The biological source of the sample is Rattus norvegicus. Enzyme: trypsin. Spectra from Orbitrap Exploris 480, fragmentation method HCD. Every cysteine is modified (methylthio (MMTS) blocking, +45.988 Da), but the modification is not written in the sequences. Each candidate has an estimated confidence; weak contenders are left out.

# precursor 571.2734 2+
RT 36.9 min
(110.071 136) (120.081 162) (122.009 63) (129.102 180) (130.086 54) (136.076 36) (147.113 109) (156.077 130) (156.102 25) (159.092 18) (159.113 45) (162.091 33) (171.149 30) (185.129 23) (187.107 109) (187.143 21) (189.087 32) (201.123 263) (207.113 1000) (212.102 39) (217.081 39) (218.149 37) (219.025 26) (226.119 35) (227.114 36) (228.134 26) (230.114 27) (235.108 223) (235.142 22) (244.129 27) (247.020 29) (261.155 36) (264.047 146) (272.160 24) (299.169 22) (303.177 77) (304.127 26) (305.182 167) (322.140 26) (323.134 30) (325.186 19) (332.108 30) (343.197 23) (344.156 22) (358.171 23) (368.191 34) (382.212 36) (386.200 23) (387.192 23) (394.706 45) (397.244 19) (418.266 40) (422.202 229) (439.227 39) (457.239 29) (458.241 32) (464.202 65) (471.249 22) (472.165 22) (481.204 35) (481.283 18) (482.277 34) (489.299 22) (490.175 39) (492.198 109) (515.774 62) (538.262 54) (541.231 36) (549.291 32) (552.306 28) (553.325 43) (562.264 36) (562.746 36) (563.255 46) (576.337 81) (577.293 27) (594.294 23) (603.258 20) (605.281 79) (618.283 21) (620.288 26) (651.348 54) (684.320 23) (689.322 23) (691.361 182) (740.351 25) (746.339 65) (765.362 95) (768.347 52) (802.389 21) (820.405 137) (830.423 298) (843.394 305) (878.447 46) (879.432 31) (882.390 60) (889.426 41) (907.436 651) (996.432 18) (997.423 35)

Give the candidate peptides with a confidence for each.
SFSEDSAISAK [firm]

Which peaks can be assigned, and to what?
* 120.08 = imm. F
* 129.10 = y1-18
* 130.09 = y1-17
* 147.11 = y1
* 185.13 = int AI
* 189.09 = int SE-28
* 201.12 = y2-17
* 207.11 = a2
* 217.08 = int SE
* 218.15 = y2
* 235.11 = b2
* 272.16 = int SAI
* 304.13 = b3-18
* 305.18 = y3
* 322.14 = b3
* 332.11 = int SED
* 343.20 = int AISA
* 418.27 = y4
* 489.30 = y5
* 562.26 = p-18^2
* 576.34 = y6
* 691.36 = y7
* 802.39 = y8-18
* 820.41 = y8
* 889.43 = y9-18
* 907.44 = y9